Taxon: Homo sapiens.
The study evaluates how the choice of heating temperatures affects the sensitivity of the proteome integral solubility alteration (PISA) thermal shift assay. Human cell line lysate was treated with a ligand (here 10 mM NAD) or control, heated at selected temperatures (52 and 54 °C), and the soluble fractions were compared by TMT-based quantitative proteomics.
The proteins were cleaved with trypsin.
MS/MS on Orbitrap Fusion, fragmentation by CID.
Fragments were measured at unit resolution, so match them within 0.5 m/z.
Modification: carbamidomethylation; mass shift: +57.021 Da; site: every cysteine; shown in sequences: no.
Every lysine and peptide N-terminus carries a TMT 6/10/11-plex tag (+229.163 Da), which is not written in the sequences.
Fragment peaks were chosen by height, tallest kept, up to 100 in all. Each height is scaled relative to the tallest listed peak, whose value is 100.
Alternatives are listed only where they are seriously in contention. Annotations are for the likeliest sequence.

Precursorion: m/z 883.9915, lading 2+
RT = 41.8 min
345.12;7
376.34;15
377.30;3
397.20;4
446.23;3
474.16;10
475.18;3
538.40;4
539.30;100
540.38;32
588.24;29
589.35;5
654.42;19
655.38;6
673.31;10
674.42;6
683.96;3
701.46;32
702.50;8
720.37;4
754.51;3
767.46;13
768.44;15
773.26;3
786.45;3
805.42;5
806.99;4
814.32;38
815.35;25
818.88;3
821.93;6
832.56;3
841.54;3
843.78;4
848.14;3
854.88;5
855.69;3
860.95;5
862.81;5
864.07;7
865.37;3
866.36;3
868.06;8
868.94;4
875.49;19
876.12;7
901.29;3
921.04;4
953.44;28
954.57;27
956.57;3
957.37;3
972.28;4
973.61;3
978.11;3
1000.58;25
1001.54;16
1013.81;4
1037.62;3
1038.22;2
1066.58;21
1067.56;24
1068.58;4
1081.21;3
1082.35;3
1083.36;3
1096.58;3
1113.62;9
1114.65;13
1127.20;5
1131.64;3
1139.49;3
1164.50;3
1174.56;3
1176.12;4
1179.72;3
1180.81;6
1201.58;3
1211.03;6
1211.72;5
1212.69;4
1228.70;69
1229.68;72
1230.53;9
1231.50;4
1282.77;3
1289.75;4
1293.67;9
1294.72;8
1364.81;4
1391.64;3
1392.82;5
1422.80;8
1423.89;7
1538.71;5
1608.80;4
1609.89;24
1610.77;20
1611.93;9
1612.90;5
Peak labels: y1 = 376.34 | y2 = 539.30 | y3 = 654.42 | y4 = 767.46 | y5 = 953.44 | y6 = 1066.58 | y7 = 1179.72 | y8 = 1293.67 | y9 = 1422.80 | b1 = 345.12 | b2 = 474.16 | b3 = 588.24 | b4 = 701.46 | b5 = 814.32 | b6 = 1000.58 | b7 = 1113.62 | b8 = 1228.70 | b9 = 1391.64 | b7-NH3 = 1096.58 | b8-NH3 = 1211.72 | a2 = 446.23 | a4 = 673.31 | y1 M+1 = 377.30 | b2 M+1 = 475.18 | y2 M+1 = 540.38 | b3 M+1 = 589.35 | y3 M+1 = 655.38 | b4 M+1 = 702.50 | b5 M+1 = 815.35 | b6 M+1 = 1001.54 | b8-NH3 M+1 = 1212.69 | y8 M+1 = 1294.72 | y9 M+1 = 1423.89
Suggested sequence: DENILWLDYK
Probability correct: 0.99
Modifications: only the fixed ones; Chemical formula: C77[13C]8H129N15[15N]2O23; Theoretical neutral mass: 1765.9656 Da; Precursor mass error: +1.6 ppm; Cleavages seen: 9 of 9; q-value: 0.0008; Protein: Pyruvate kinase PKM (PKM, P14618); Position in protein: 153-162; Taxon: Homo sapiens; Precursor neutral mass: 1765.968 Da; Order not shown by the fragments: none